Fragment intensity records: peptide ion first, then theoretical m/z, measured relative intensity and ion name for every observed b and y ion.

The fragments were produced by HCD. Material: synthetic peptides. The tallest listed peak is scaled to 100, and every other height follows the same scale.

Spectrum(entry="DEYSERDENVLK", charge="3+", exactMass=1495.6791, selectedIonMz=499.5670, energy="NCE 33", peaks=[(147.113,92,"y1"),(245.077,50,"b2"),(260.197,33,"y2"),(359.265,4,"y3"),(473.308,5,"y4"),(501.764,7,"y8^2"),(545.280,74,"y9^2"),(602.351,4,"y5"),(626.812,100,"y10^2"),(691.333,9,"y11^2"),(780.316,6,"b6"),(895.343,18,"b7"),(1138.428,3,"b9")])

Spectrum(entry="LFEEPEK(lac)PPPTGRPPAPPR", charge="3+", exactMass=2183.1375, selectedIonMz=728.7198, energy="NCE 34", peaks=[(175.119,6,"y1"),(261.160,23,"b2"),(272.172,1,"y2"),(369.224,4,"y3"),(390.202,9,"b3"),(519.245,3,"b4"),(523.299,4,"y10^2"),(537.314,1,"y5"),(571.825,18,"y11^2"),(620.352,100,"y12^2"),(634.367,9,"y6"),(720.410,18,"y13^2"),(784.931,6,"y14^2"),(833.457,90,"y15^2"),(897.979,12,"y16^2"),(962.500,19,"y17^2"),(1036.034,4,"y18^2"),(1045.590,2,"y10"),(1142.643,2,"y11"),(1239.696,4,"y12")])

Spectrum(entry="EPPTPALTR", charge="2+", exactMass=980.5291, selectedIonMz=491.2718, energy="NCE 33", peaks=[(175.119,14,"y1"),(227.103,4,"b2"),(276.167,8,"y2"),(279.174,20,"y5^2"),(329.698,2,"y6^2"),(378.224,4,"y7^2"),(389.251,8,"y3"),(426.751,10,"y8^2"),(460.288,9,"y4"),(557.341,100,"y5"),(658.388,13,"y6"),(755.441,83,"y7")])

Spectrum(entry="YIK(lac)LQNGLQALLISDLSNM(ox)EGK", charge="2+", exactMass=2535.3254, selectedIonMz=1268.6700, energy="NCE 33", peaks=[(147.113,11,"y1"),(277.155,18,"b2"),(477.271,100,"b3"),(590.355,22,"b4"),(594.255,16,"y5"),(681.287,35,"y6"),(794.371,45,"y7"),(909.398,25,"y8"),(996.430,61,"y9"),(1109.514,37,"y10"),(1222.598,25,"y11"),(1335.682,21,"y12")])

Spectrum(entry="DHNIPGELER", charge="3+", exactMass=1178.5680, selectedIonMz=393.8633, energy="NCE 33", peaks=[(175.119,47,"y1"),(253.093,12,"b2"),(304.162,11,"y2"),(350.685,30,"y6^2"),(367.136,17,"b3"),(417.246,7,"y3"),(480.220,7,"b4"),(546.288,3,"y4"),(603.310,100,"y5"),(700.362,11,"y6"),(763.337,2,"b7")])

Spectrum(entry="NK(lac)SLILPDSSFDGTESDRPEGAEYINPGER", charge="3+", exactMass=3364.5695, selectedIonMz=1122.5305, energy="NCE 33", peaks=[(175.119,38,"y1"),(258.145,15,"b4^2"),(315.166,71,"b2"),(402.198,18,"b3"),(458.236,14,"y4"),(628.366,14,"b5"),(744.365,30,"y13^2"),(988.951,93,"y18^2"),(1046.464,13,"y19^2"),(1105.527,14,"y10"),(1207.031,47,"y22^2"),(1313.070,100,"y24^2"),(1369.612,64,"y25^2"),(1426.155,17,"y26^2")])

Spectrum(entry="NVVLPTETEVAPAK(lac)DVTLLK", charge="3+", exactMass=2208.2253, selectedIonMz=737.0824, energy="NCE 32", peaks=[(147.113,26,"y1"),(214.119,88,"b2"),(260.197,11,"y2"),(313.187,57,"b3"),(373.281,3,"y3"),(426.271,18,"b4"),(474.329,28,"y4"),(480.292,2,"y8^2"),(523.324,1,"b5"),(528.819,72,"y9^2"),(564.337,10,"y10^2"),(573.397,12,"y5"),(624.372,3,"b6"),(753.414,6,"b7"),(793.438,1,"y14^2"),(854.462,3,"b8"),(888.540,4,"y7"),(892.488,9,"y16^2"),(949.030,4,"y17^2"),(959.577,20,"y8"),(983.504,10,"b9"),(1056.630,100,"y9"),(1082.573,1,"b10"),(1127.667,36,"y10"),(1153.610,2,"b11"),(1226.735,12,"y11"),(1321.700,2,"b13"),(1456.826,2,"y13"),(1521.816,2,"b14"),(1585.868,1,"y14"),(1783.969,2,"y16")])

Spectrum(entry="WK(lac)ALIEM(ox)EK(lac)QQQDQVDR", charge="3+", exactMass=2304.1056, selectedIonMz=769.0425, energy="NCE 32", peaks=[(175.119,81,"y1"),(195.111,3,"y3^2"),(290.146,48,"y2"),(387.203,82,"b2"),(389.214,45,"y3"),(407.229,8,"b6^2"),(458.240,34,"b3"),(480.747,2,"b7^2"),(517.273,45,"y4"),(545.268,6,"b8^2"),(571.324,50,"b4"),(608.799,3,"y9^2"),(632.300,61,"y5"),(673.321,21,"y10^2"),(684.408,73,"b5"),(709.355,4,"b10^2"),(746.838,15,"y11^2"),(760.358,100,"y6"),(813.451,8,"b6"),(837.414,4,"b12^2"),(888.417,66,"y7"),(924.444,12,"y14^2"),(959.962,11,"y15^2"),(960.486,28,"b7"),(1016.476,68,"y8"),(1089.529,9,"b8"),(1216.592,12,"y9"),(1289.645,3,"b9"),(1345.634,3,"y10"),(1417.703,9,"b10"),(1788.847,3,"b13")])

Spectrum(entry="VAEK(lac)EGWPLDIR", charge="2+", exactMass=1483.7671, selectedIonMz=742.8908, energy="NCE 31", peaks=[(171.113,58,"b2"),(175.119,34,"y1"),(288.203,50,"y2"),(300.155,12,"b3"),(400.227,2,"y6^2"),(403.230,11,"y3"),(428.737,3,"y7^2"),(516.314,8,"y4"),(599.293,2,"b10^2"),(613.367,100,"y5"),(629.314,6,"b5"),(799.446,4,"y6"),(856.468,48,"y7"),(985.510,60,"y8"),(1314.669,17,"y10"),(1385.706,2,"y11")])

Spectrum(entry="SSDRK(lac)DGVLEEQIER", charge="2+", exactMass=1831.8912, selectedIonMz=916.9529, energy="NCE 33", peaks=[(175.119,93,"y1"),(304.162,14,"y2"),(446.199,19,"b4"),(545.304,31,"y4"),(674.347,31,"y5"),(761.342,97,"b6"),(772.407,49,"y12^2"),(803.389,12,"y6"),(829.921,10,"y13^2"),(916.473,27,"y7"),(1072.563,100,"y9"),(1159.559,20,"b10"),(1187.590,29,"y10"),(1288.602,20,"b11"),(1387.706,16,"y11"),(1416.660,14,"b12"),(1658.787,21,"b14")])

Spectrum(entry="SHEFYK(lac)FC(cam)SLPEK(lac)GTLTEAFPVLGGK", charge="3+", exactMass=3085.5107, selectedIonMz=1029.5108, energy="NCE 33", peaks=[(147.113,23,"y1"),(204.134,12,"y2"),(225.098,12,"b2"),(261.156,27,"y3"),(354.141,22,"b3"),(374.240,31,"y4"),(432.698,9,"b6^2"),(501.209,29,"b4"),(570.361,100,"y6"),(664.273,29,"b5"),(717.429,42,"y7"),(788.466,27,"y8"),(858.464,19,"y16^2"),(864.389,52,"b6"),(917.509,34,"y9"),(1011.457,34,"b7"),(1018.557,55,"y10"),(1131.641,21,"y11"),(1232.688,11,"y12"),(1289.710,35,"y13"),(1715.921,9,"y16")])

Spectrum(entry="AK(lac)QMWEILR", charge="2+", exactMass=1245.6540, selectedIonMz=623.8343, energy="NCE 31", peaks=[(175.119,31,"y1"),(272.160,100,"b2"),(288.203,16,"y2"),(359.173,1,"b5^2"),(400.219,19,"b3"),(401.287,25,"y3"),(480.236,1,"b7^2"),(530.330,14,"y4"),(531.260,6,"b4"),(536.778,1,"b8^2"),(588.316,8,"y8^2"),(716.409,60,"y5"),(847.449,70,"y6"),(975.508,83,"y7"),(1072.550,1,"b8")])

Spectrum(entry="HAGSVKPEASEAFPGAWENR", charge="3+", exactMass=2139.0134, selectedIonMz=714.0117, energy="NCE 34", peaks=[(175.119,29,"y1"),(209.103,39,"b2"),(266.125,4,"b3"),(289.162,20,"y2"),(353.157,4,"b4"),(415.201,20,"y7^2"),(418.204,4,"y3"),(439.230,2,"b9^2"),(452.225,12,"b5"),(482.746,3,"b10^2"),(547.267,4,"b11^2"),(580.320,11,"b6"),(582.786,6,"b12^2"),(604.284,8,"y4"),(675.321,7,"y5"),(732.331,26,"y13^2"),(732.342,26,"y6"),(733.357,17,"b15^2"),(829.395,100,"y7"),(877.453,2,"b9"),(976.464,17,"y8"),(1047.501,13,"y9"),(1164.564,4,"b12"),(1176.543,5,"y10"),(1263.575,6,"y11"),(1311.633,5,"b13"),(1334.612,3,"y12"),(1560.708,5,"y14")])

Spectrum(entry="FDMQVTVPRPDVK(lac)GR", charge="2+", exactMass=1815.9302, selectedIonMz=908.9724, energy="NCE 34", peaks=[(175.119,32,"y1"),(232.140,8,"y2"),(263.103,13,"b2"),(394.143,7,"b3"),(432.257,6,"y3"),(498.783,7,"y8^2"),(522.202,9,"b4"),(531.325,54,"y4"),(548.317,5,"y9^2"),(598.841,4,"y10^2"),(621.270,6,"b5"),(743.405,14,"y6"),(777.925,100,"y13^2"),(996.559,6,"y8"),(1074.540,4,"b9"),(1286.620,32,"b11")])